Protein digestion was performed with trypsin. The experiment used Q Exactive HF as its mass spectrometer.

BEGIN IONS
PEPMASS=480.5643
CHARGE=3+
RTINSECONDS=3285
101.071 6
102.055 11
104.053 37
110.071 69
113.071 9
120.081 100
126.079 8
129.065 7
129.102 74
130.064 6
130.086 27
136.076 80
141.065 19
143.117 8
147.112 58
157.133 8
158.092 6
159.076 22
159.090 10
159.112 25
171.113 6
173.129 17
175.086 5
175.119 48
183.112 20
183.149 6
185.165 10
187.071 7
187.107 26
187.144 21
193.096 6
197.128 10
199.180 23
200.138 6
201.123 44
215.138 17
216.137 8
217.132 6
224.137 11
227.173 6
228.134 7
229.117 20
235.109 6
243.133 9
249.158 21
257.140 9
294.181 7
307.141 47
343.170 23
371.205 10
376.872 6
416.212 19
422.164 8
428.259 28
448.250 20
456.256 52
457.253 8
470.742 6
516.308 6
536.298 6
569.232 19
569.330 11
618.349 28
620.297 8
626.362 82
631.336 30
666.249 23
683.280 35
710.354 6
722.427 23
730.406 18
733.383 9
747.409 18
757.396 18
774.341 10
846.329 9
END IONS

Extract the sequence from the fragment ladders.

The precursor appears at m/z 480.5643 with charge 3+; its neutral mass is 1438.671 Da.

We read the y series from the C-terminus, starting from water plus a proton (19.018):
y1 147.112: +128.094 = K
y2 307.141: +160.029 = C(+57.02)
y3 422.164: +115.023 = D
y4 569.232: +147.068 = F
y5 683.280: +114.048 = N
From the final y ion to the whole peptide (MH+): 756.40 = a stretch of undetermined residues

Series: b; read from: N-terminus; start: a proton (1.007):
b 343.170: +342.163 = a gap that could be R + W
b 456.256: +113.086 = L/I
b 569.330: +113.074 = L/I
b 626.362: +57.032 = G
b 757.396: +131.034 = M

Partial sequence: (342.163 Da)LLGMNFDC[Carbamidomethyl]K. Leu and Ile weigh the same, so both are written L.

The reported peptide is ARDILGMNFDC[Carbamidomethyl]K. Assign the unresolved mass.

Gap 342.163 -> ARD (342.165)
Peptide mass: 1438.670 Da (calculated).

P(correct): 99%
Annotated peaks: 104.053 immonium M, 120.081 immonium F, 129.102 y1-H2O, 130.086 y1-NH3, 147.112 y1, 307.141 y2, 343.170 b3, 422.164 y3, 428.259 a4, 456.256 b4, 569.232 y4, 569.330 b5, 626.362 b6, 666.249 y5-NH3, 683.280 y5, 757.396 b7